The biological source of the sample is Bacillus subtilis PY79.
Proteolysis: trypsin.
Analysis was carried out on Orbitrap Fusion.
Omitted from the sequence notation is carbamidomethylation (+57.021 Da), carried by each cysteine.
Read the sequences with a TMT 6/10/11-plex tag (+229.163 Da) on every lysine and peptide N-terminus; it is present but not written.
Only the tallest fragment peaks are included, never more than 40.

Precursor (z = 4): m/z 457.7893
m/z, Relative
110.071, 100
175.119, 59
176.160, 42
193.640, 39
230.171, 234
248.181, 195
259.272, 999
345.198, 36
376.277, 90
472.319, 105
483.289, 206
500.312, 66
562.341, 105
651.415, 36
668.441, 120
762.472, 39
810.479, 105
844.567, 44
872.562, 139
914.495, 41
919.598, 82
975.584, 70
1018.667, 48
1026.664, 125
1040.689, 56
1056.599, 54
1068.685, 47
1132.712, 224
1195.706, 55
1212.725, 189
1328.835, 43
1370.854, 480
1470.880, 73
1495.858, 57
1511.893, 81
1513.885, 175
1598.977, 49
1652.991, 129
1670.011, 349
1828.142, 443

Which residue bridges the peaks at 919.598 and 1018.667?
The spacing of 99.069 matches valine (V), whose residue mass is 99.068.

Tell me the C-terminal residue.
That is lysine (K).

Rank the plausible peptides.
1) RNPVNVKGEK (99%)

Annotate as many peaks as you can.
193.640: b_1++ | 230.171: intact tag | 376.277: y_1 | 472.319: a_2 | 483.289: b_2-NH3 | 500.312: b_2 | 562.341: y_3 | 810.479: b_5 | 919.598: y_4 | 1018.667: y_5 | 1132.712: y_6 | 1328.835: y_8 | 1828.142: precursor

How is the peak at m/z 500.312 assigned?
Peak at m/z 500.312, assigned b_2: the first 2 residues (RN), charge 1+.